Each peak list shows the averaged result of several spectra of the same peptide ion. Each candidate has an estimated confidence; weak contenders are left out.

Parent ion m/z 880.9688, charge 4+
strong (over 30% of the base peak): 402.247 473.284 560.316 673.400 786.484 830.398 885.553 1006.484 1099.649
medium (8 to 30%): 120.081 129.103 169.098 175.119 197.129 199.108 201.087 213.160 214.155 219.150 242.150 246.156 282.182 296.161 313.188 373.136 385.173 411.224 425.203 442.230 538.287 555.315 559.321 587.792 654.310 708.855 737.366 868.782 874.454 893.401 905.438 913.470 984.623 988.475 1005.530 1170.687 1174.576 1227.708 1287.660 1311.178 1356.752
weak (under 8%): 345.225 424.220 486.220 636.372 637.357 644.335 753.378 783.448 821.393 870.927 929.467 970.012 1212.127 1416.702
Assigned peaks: 559.321 y6; 913.470 y17++; 970.012 y18++; 1005.530 y19++; 1212.127 y23++; 1311.178 y25++; 874.454 y25+++; 242.150 b2; 313.188 b3; 442.230 b4; 555.315 b5; 129.103 y1-H2O; 296.161 b3-NH3; 424.220 b4-H2O; 425.203 b4-NH3; 538.287 b5-NH3; 636.372 b6-H2O; 637.357 b6-NH3; 783.448 b7-H2O; 214.155 a2; 385.173 int PTGE; 120.081 imm F
Candidates, best first: {"QIAEIVFVPTGENLAIIEHTDVDESLKGQGIGK": "90%"}
PTMs: none | Chemical formula: C156H254N40O52 | Monoisotopic mass: 3519.8461 Da | Cleavages seen: 10 of 32 | From protein: Uncharacterized protein YjdJ (yjdJ, P39274) | Organism: Escherichia coli

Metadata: The sample derives from Escherichia coli. Fragmentation used: HCD.